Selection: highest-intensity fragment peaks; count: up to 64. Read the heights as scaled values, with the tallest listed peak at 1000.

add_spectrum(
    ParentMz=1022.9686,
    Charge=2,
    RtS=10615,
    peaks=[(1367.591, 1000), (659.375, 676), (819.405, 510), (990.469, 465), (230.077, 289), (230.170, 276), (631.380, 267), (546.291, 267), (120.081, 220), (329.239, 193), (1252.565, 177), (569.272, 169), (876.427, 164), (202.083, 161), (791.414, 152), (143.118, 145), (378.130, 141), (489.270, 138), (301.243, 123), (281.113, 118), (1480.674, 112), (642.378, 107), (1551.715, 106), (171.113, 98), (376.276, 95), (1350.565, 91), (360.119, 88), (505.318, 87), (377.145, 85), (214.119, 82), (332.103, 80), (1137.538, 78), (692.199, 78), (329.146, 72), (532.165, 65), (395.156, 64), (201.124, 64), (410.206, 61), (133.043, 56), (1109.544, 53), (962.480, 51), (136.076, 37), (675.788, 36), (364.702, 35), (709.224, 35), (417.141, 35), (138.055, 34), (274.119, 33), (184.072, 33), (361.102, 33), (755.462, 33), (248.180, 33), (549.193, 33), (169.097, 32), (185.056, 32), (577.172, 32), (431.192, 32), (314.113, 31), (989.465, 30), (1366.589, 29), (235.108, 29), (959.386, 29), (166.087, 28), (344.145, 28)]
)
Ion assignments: 1367.591: b10; 659.375: b4; 819.405: b5; 990.469: b7; 230.077: internal-ND; 230.170: cleaved tag; 631.380: a4; 546.291: b3; 120.081: immonium F; 329.239: b1; 1252.565: b9; 876.427: b6; 202.083: internal-ND-CO; 791.414: a5; 143.118: internal-GL-CO; 378.130: y3-NH3; 489.270: b2; 301.243: a1; 281.113: y2; 1480.674: b11; 1551.715: b12; 171.113: internal-GL; 1350.565: b10-NH3; 377.145: y3-H2O; 214.119: internal-VN; 332.103: internal-C[Carbamidomethyl]GN; 1137.538: b8; 329.146: internal-VND; 395.156: y3; 133.043: immonium C(cam); 1109.544: a8; 962.480: a7; 166.087: y1; 344.145: internal-DDI
Candidate peptides:
- [TMT6plex]-VC[Carbamidomethyl]GLC[Carbamidomethyl]GNFDDIAVNDF (confident)
Mods: a TMT 6/10/11-plex tag on the N-terminus, carbamidomethylation on C2 and carbamidomethylation on C5 | Chemical formula: C85[13C]4H134N21[15N]O29S2 | Calculated monoisotopic mass: 2043.9233 Da | Error: -0.3 ppm | Bonds covered: 15 of 15 | Protein match: Mucin-5AC (MUC5AC, P98088) | Residues: 1032-1047 | Taxon: Homo sapiens | Neutral mass: 2043.923 Da | Cleavage: one end was not made by the enzyme | Order not fixed by the main ion series: none

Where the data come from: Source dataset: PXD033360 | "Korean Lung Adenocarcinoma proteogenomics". Sample organism: Homo sapiens. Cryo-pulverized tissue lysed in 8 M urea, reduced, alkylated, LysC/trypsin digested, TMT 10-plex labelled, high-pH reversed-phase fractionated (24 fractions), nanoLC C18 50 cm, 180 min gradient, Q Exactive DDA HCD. Conditions of this sample: material: lung tissue; clinical group: never-smoker lung adenocarcinoma without EGFR or ALK alteration; extract: tryptic peptides, high-pH reversed-phase fraction, global proteome; fraction: 8. Digest: trypsin. Instrument: Q Exactive (fragmentation by HCD).